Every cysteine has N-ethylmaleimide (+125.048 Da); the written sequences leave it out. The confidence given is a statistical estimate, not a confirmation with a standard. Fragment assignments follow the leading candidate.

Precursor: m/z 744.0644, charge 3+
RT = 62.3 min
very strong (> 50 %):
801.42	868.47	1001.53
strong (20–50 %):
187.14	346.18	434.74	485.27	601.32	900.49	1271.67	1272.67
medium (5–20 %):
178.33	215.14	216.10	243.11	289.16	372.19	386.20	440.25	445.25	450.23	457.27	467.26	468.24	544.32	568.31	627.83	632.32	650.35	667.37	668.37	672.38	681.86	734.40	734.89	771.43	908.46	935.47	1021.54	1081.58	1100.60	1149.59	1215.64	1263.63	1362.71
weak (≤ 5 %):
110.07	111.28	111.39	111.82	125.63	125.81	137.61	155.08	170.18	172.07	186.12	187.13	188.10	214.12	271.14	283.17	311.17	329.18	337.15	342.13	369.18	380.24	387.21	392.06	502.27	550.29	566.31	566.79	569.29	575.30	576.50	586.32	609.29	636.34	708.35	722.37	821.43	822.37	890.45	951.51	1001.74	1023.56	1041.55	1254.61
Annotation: imm H at 110.07, a2 at 188.10, b2 at 216.10, b3-H2O at 311.17, b3 at 329.18, int PDE at 342.13, int NGSI at 372.19, y8²⁺ at 434.74, b10-H2O²⁺ at 502.27, b11-NH3²⁺ at 566.79, b11²⁺ at 575.30, y5 at 601.32, int PGIPDE at 609.29, b12²⁺ at 632.32, b13²⁺ at 681.86, y7 at 771.43, b8 at 821.43, y8 at 868.47, b9-H2O at 890.45, b9 at 908.46, y18²⁺ at 951.51, b10 at 1021.54, y10 at 1081.58, b11 at 1149.59, b12 at 1263.63, b13 at 1362.71
Possible peptides:
1) NTIIAHNGSIQNVPGIPDELK - very strong
Mods: none | Molecular formula: C97H160N28O32 | Theoretical neutral mass: 2229.1753 Da | Error: -1.8 ppm | Measured neutral mass: 2229.171 Da
Probable second peptide in the scan: TLGNVTVEQVVGGGR, 2+, precursor 743.40. Ions: b2 at 215.14, y3 at 289.16, y4 at 346.18, b4 at 386.20, y5 at 445.25, b5 at 485.27, y6 at 544.32, b6 at 586.32, y7 at 672.38, y8 at 801.42, y9 at 900.49, y10 at 1001.53, b10 at 1041.55, y11 at 1100.60, y13 at 1271.67

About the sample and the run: Species in the dataset: Yarrowia lipolytica and Rhodotorula toruloides. Recorded for this sample: strain: IFO0880; material: cells; method: label-free data-dependent acquisition, Orbitrap Fusion Lumos. Enzyme: trypsin. Fragmentation was done with HCD.